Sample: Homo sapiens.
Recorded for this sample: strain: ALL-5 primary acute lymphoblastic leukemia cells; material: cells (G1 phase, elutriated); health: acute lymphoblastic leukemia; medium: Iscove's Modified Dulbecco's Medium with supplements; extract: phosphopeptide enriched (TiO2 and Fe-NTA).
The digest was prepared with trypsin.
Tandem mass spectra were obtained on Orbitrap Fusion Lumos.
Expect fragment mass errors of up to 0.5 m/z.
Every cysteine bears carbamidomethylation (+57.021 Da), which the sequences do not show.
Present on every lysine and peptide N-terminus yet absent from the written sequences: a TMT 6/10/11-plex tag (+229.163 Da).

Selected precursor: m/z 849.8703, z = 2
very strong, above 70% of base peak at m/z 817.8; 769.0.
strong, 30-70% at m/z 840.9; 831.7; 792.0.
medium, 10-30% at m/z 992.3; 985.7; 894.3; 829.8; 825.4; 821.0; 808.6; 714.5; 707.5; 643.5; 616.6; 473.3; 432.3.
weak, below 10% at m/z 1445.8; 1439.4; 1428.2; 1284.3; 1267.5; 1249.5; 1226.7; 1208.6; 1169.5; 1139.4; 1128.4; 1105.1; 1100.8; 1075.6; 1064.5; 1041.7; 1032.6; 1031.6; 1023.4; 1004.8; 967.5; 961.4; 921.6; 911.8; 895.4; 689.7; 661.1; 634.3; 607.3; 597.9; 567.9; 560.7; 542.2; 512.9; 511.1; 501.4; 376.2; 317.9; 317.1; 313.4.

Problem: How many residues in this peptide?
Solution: The peptide has 10 residues.

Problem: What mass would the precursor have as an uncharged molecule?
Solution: 1697.726 Da = 2 × (m/z − 1.00728).

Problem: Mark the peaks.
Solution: y1+ +K 376.2, y2+ +P 473.3, y3+ +S 560.7, y4+ +M[Oxidation] 707.5, y6+ +YD 985.7, y7+ +D 1100.8, y8+ +S[Phospho] 1267.5, y8++ 634.3, b2+ +SD 432.3, b4+ +S[Phospho]D 714.5, b6+ +YD 992.3, y4-H2O+ 689.7, y6-H2O+ 967.5, y8-H3PO4+ 1169.5, b3-H3PO4+ 501.4, b4-H3PO4+ 616.6, b6-H3PO4+ 894.3, b8-H3PO4+ 1128.4, b8-H2O+ 1208.6, precursor-H2O++ 840.9, b6-H3PO4+ isotope 895.4

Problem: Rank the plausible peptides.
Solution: SDS[Phospho]DYDM[Oxidation]SPK
Reliability: 99%

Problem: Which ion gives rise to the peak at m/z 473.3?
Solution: m/z: 473.3 | Ion: y2+ | Description: the last 2 residues (PK), charge 1+